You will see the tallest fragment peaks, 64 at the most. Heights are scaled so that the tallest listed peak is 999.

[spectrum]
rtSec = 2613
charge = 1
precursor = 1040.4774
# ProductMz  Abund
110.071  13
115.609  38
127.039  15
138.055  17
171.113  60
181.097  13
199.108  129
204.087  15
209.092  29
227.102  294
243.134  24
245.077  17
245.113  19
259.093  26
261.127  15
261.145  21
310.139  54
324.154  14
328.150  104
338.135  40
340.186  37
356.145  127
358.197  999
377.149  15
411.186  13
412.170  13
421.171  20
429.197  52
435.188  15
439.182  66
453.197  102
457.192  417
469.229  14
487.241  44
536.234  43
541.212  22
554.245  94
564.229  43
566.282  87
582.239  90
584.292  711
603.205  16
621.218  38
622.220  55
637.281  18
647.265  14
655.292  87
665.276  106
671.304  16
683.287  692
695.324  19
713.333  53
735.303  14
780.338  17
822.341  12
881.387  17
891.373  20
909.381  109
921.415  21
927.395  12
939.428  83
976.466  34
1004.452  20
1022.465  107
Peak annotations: 171.113 [a2+], 199.108 [b2+], 209.092 [internal PE-H2O], 227.102 [internal PE], 243.134 [y2-H2O+], 259.093 [internal EE], 261.145 [y2+], 324.154 [internal PEP], 328.150 [b3+], 338.135 [internal PEE-H2O], 340.186 [y3-H2O+], 356.145 [internal PEE], 358.197 [y3+], 429.197 [a4+], 439.182 [b4-H2O+], 453.197 [internal PEEP], 457.192 [b4+], 469.229 [y4-H2O+], 487.241 [y4+], 536.234 [b5-H2O+], 554.245 [b5+], 566.282 [y5-H2O+], 582.239 [internal PEEPE], 584.292 [y5+], 655.292 [a6+], 665.276 [b6-H2O+], 683.287 [b6+], 695.324 [y6-H2O+], 713.333 [y6+], 780.338 [b7+], 881.387 [a8+], 891.373 [b8-H2O+], 909.381 [b8+], 921.415 [y8-H2O+], 939.428 [y8+], 1022.465 [precursor-H2O+]
Rank 1: TPEEPEPEL
Estimated probability: 0.99
Theoretical neutral mass: 1039.4710 Da
Precursor mass error: -0.8 ppm
Backbone bonds with an ion: 8 of 8
Organism: Homo sapiens
Observed mass: 1039.470 Da
Residues whose order the peaks leave open: none

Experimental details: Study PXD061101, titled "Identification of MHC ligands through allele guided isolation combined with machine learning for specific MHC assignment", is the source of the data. In terms of species, the sample is from Homo sapiens. Conditions of this sample: strain: LP-1; material: cell line MHC class I immunopeptides; extract: 20% acetonitrile C18 elution. The samples were not digested with a protease. Instrument used: Q Exactive. Fragmentation used: HCD.